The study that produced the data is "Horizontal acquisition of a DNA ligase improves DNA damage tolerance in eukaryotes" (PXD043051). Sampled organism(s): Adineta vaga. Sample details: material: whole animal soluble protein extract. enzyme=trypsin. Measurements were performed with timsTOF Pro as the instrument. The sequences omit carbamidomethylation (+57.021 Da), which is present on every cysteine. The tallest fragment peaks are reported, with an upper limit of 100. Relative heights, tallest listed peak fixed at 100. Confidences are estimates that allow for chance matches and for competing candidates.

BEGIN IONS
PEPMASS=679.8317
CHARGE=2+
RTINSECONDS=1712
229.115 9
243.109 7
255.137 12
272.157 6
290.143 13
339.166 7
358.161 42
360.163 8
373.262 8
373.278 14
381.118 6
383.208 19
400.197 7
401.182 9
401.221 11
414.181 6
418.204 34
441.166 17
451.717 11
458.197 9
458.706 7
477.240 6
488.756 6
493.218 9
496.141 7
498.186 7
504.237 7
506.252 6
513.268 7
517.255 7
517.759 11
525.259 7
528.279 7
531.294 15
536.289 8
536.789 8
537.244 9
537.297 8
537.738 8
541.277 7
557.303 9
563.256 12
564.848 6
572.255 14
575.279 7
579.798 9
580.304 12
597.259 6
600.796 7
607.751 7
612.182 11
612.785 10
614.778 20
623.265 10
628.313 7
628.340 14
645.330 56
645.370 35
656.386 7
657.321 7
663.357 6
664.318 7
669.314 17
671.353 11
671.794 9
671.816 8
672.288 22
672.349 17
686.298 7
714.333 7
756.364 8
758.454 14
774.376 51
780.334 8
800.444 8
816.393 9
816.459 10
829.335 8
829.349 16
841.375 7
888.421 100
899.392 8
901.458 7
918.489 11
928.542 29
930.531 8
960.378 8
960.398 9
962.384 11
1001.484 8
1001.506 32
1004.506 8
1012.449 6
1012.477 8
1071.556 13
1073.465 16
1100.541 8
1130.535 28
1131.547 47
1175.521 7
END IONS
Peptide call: VEELNENIQDR (prob. 0.99)
Calculated monoisotopic mass: 1357.6474 Da; Order not fixed by the main ion series: V1-E2, D10-R11
Interpreted peaks:
229.115 b(2)
290.143 y(2)
358.161 b(3)
400.197 y(3)-H2O
401.182 y(3)-NH3
418.204 y(3)
531.294 y(4)
628.313 y(5)-NH3
645.330 y(5)
714.333 b(6)
756.364 y(6)-H2O
774.376 y(6)
888.421 y(7)
1001.506 y(8)
1130.535 y(9)
Looks chimeric with: WTLMCPHQCK/2 at m/z 680.80, with b(3) 401.221, y(5) 669.314, y(6) 829.349, y(8) 1073.465